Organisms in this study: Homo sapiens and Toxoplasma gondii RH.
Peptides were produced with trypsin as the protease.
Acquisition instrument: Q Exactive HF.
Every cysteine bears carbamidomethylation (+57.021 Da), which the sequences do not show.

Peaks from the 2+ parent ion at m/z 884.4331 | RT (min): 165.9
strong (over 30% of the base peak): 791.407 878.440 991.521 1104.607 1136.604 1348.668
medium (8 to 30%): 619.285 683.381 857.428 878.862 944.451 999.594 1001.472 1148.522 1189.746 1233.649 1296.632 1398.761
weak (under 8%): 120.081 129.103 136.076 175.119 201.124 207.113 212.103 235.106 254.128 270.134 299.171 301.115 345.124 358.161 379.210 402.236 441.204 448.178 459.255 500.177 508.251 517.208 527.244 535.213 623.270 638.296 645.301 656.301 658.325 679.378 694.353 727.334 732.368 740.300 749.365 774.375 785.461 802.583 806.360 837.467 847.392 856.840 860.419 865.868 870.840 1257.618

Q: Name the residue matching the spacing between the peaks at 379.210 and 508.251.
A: The peaks are 129.041 apart, matching glutamate (E) with residue mass 129.043.

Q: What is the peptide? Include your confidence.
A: SFGQDELLSPSVEFGR
Match confidence: 0.99

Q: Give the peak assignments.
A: imm. F (120.08), y1 (175.12), internal LS (201.12), a2 (207.11), b2 (235.11), internal GQD (301.12), internal DEL (358.16), y3 (379.21), y4 (508.25), b5-H2O (517.21), b5 (535.21), y6 (694.35), y7-NH3 (774.38), y7 (791.41), y8 (878.44), y9 (991.52), y10 (1104.61), y11 (1233.65), y12 (1348.67)

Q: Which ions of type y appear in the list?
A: y1, y3, y4, y6, y7, y8, y9, y10, y11 and y12.

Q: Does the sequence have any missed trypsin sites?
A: No, none.

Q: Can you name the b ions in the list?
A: b2 and b5.

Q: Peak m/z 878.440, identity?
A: The ion y8 accounts for m/z 878.440: the last 8 residues (SPSVEFGR), charge 1+.